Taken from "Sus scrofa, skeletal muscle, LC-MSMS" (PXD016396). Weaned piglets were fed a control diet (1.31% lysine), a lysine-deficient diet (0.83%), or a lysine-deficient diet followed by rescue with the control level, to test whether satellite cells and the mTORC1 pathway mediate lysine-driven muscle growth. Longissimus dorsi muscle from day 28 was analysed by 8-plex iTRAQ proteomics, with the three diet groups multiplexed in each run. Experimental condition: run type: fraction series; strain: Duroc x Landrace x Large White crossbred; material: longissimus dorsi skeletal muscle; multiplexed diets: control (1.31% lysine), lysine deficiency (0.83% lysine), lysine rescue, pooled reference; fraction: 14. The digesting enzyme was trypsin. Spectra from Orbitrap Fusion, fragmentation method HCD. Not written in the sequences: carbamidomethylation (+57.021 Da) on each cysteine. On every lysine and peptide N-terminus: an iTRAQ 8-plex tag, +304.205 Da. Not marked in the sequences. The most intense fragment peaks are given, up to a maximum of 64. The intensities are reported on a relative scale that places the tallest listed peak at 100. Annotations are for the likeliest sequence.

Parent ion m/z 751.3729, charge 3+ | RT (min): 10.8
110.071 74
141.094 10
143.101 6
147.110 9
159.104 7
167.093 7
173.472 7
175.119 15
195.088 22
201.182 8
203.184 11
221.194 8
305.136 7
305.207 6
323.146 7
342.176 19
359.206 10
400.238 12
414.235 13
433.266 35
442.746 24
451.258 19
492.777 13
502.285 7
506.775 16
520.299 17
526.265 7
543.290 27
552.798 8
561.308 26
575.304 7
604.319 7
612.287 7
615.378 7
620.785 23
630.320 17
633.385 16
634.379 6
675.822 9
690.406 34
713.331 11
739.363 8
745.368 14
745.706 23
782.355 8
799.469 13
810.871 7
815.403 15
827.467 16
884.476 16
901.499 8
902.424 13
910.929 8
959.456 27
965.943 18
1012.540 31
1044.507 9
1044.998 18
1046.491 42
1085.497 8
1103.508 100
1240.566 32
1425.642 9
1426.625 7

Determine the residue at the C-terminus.
Arginine (R).

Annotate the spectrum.
1103.51 y12; 110.07 imm(H); 1046.49 y11; 433.27 b1; 690.41 b4; 1240.57 y13; 1012.54 b7; 959.46 y10; 543.29 y5; 442.75 b6 2+; 745.71 precursor-NH3 3+; 620.79 y13 2+; 195.09 internal GH; 342.18 y3-NH3; 630.32 y6; 520.30 b2; 506.78 b7 2+; 884.48 b6; 633.39 b3; 827.47 b5; 175.12 y1; 815.40 y8; 745.37 precursor-H2O 3+; 414.24 b5 2+; 799.47 a5; 902.42 y9; 713.33 y15 2+; 359.21 y3; 1425.64 y15; 675.82 y14-H2O 2+; 1085.50 y12-H2O; 739.36 b13-NH3 2+; 526.27 y5-NH3; 323.15 internal HGQ; 575.30 b8 2+; 167.09 internal GH-CO; 615.38 b3-H2O; 502.29 b2-H2O

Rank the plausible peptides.
QSLGHGQHGSGSGQSPSPSR
How sure: 0.99

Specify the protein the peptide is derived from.
Hornerin (HRNR, Q86YZ3, Homo sapiens), residues 992 to 1011.

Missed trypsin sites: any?
The peptide contains none.

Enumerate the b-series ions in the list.
b1, b2, b3, b4, b5, b6, b7 and b8.